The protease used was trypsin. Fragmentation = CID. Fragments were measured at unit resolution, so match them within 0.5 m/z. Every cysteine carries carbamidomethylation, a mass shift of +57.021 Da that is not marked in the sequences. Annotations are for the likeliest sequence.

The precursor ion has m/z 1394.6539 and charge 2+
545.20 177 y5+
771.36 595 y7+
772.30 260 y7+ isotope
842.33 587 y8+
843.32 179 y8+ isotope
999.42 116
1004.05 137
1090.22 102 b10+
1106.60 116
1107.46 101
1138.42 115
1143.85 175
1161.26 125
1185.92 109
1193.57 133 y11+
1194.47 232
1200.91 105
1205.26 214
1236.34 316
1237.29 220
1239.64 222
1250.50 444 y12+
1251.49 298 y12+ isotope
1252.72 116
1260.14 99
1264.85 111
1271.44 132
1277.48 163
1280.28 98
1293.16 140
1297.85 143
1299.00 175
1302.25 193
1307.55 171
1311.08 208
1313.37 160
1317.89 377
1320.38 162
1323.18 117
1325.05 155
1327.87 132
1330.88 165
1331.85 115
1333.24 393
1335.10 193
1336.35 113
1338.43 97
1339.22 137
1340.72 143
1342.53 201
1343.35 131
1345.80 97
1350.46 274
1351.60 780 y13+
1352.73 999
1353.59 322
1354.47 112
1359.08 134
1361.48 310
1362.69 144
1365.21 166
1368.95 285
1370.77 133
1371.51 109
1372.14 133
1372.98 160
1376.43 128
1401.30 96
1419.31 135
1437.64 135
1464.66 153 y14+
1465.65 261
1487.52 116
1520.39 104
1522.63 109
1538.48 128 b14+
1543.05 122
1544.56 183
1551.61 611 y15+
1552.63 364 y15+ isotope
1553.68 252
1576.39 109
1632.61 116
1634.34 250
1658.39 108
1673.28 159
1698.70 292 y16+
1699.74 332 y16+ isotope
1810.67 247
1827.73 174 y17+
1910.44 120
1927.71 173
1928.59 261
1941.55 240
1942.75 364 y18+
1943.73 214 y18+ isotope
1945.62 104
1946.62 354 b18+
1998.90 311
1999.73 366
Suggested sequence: VDGDVCSLN(+0.98)EFSITGSTYAPEGEVLK
Certainty: low
Not ruled out: VDGDVCSLNEFSITGSTYAPEGEVLK picked at isotope +1 - very low
Deamidation and a 13C precursor both add about 1 Da.